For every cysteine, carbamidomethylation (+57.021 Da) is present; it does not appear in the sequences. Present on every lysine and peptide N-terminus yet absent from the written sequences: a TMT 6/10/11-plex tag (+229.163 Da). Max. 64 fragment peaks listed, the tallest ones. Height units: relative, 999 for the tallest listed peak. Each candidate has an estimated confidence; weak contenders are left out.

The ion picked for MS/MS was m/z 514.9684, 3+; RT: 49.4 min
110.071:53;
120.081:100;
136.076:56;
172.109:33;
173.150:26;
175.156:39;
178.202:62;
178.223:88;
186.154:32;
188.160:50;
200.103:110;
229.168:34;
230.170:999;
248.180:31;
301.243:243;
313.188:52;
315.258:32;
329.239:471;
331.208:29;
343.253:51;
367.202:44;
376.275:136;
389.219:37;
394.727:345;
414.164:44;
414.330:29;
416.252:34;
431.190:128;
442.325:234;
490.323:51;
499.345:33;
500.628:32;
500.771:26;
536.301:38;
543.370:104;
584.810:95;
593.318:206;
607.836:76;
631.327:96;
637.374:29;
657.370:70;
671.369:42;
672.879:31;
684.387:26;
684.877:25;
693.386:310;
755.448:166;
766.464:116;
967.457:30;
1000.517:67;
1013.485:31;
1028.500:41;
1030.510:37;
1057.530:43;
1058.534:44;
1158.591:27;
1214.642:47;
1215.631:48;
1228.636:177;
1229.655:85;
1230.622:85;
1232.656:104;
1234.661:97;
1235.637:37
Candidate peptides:
  VLTPDLYNK + a sodium ion in place of a proton (+21.982 Da) (site open) (probable, 90%)
From protein: Creatine kinase M-type (Ckm, P07310)
Residues: 33-41
Protein's organism: Mus musculus
Measured neutral mass: 1541.883 Da
Ion assignments:
230.170	tag ion
329.239	b_1
301.243	a_1
442.325	b_2
376.275	y_1
766.464	y_4
543.370	b_3
607.836	y_8^2
1000.517	y_6
136.076	immonium Y
490.323	y_2
1214.642	y_8
414.164	int. D[Cation:Na]LY
414.330	a_2
500.771	y_6^2

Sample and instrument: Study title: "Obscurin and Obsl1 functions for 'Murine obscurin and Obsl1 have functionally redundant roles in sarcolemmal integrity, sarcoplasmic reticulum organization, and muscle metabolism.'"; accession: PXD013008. The sample comes from Mus musculus. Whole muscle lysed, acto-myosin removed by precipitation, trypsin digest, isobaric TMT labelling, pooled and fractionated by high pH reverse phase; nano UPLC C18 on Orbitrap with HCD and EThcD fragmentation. Sample details: run type: fraction series; material: soleus muscle. Proteins were proteolysed with trypsin. Peptides were fragmented with HCD and the spectra were recorded on LTQ Orbitrap Elite.